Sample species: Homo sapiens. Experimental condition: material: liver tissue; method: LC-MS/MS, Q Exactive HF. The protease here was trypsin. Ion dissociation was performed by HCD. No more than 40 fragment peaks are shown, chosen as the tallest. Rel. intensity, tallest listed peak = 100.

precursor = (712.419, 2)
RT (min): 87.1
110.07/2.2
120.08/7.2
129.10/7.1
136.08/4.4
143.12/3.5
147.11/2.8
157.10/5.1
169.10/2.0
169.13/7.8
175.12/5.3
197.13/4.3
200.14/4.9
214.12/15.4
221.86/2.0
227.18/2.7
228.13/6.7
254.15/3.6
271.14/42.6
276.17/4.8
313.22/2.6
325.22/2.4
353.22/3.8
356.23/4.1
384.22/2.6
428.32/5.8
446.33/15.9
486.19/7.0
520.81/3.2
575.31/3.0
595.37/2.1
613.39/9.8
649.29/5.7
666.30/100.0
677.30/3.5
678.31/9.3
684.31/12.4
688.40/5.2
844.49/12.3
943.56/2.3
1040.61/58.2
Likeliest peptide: (carb)-LGGIPVGVIAVETR [99%]
Measured neutral mass: 1422.823 Da; Order taken from the database: G7-V8, A10-E12
Interpreted peaks: 1040.61 y10 | 271.14 b3 | 214.12 b2 | 844.49 y8 | 169.13 int. PV-CO | 129.10 a1 | 228.13 int. GGI | 175.12 y1 | 688.40 y6 | 157.10 b1 | 276.17 y2 | 197.13 int. PV | 356.23 a4 | 353.22 int. PVGV | 254.15 int. PVG | 520.81 y10^2+ | 575.31 y5 | 384.22 b4 | 943.56 y9